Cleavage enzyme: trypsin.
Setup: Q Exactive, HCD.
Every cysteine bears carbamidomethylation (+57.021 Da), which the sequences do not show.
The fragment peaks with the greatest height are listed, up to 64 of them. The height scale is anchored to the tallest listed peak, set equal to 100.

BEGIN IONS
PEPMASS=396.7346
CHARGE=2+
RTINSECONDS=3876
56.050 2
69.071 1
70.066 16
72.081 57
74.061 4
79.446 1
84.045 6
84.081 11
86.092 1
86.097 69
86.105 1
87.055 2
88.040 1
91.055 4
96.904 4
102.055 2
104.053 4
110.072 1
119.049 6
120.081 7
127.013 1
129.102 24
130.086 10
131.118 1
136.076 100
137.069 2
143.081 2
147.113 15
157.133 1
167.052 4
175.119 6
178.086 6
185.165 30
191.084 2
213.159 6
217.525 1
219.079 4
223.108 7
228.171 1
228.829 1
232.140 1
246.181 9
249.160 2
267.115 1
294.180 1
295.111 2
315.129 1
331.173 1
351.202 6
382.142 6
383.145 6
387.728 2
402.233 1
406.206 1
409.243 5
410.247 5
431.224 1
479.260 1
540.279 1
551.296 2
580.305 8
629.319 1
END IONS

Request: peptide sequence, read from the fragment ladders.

Precursor at m/z 396.7346 and 2+, hence neutral mass 791.455 Da.

Start at 19.018 (water plus a proton) and follow the y series from the C-terminus:
y1 147.113: +128.095 = K
y2 294.180: +147.067 = F
y3 351.202: +57.022 = G
y4 479.260: +128.058 = Q
y5 580.305: +101.045 = T
Delta mass, final y ion to intact peptide (MH+): 212.16 = a gap that may be L/I + V (this step gives no order)

Partial sequence: <212.16>TQGFK.

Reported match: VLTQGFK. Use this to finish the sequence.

- VL: calculated 212.152, observed 212.16
The peptide's calculated mass is 791.454 Da.

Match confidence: near certain, 98%
Peak assignments:
| m/z | ion |
|---|---|
| 147.113 | y_1 |
| 294.180 | y_2 |
| 351.202 | y_3 |
| 479.260 | y_4 |
| 580.305 | y_5 |
| 213.159 | b_2 |
| 129.102 | y_1-H2O |
| 130.086 | y_1-NH3 |
| 185.165 | a_2 |
| 387.728 | p-H2O++ |
| 72.081 | immonium V |
| 74.061 | immonium T |
| 84.045 | immonium Q-NH3 |
| 84.081 | immonium K-NH3 |
| 86.097 | immonium L/I |
| 120.081 | immonium F |